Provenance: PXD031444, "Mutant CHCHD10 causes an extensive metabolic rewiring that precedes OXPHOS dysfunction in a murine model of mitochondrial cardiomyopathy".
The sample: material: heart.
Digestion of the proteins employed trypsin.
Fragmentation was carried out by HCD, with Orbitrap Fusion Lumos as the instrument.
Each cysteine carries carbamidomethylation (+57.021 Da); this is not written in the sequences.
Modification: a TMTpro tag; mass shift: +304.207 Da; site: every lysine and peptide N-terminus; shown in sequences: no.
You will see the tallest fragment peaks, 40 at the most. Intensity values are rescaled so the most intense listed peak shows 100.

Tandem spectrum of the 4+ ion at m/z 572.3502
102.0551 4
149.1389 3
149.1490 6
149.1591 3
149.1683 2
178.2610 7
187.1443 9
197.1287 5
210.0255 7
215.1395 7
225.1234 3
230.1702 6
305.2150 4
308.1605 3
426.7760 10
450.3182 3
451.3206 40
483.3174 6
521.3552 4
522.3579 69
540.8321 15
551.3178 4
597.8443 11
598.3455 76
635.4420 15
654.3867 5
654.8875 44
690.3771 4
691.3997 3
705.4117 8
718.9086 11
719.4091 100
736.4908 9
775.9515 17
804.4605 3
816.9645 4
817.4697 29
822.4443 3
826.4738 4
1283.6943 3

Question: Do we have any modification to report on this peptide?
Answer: No, none.

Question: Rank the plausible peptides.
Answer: KDIDDLELTLAK (0.99)

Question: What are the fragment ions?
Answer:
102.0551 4 imm(E)
149.1389 3 n/a
149.1490 6 n/a
149.1591 3 n/a
149.1683 2 n/a
178.2610 7 n/a
187.1443 9 int(LT-CO)
197.1287 5 int(LT-H2O)
210.0255 7 n/a
215.1395 7 int(LT)
225.1234 3 n/a
230.1702 6 n/a
305.2150 4 tag ion
308.1605 3 n/a
426.7760 10 b2^2
450.3182 3 n/a
451.3206 40 y1
483.3174 6 b3^2
521.3552 4 n/a
522.3579 69 y2
540.8321 15 b4^2
551.3178 4 n/a
597.8443 11 n/a
598.3455 76 b5^2
635.4420 15 y3
654.3867 5 n/a
654.8875 44 b6^2
690.3771 4 n/a
691.3997 3 n/a
705.4117 8 n/a
718.9086 11 n/a
719.4091 100 b7^2
736.4908 9 y4
775.9515 17 b8^2
804.4605 3 n/a
816.9645 4 n/a
817.4697 29 b9-H2O^2
822.4443 3 n/a
826.4738 4 b9^2
1283.6943 3 n/a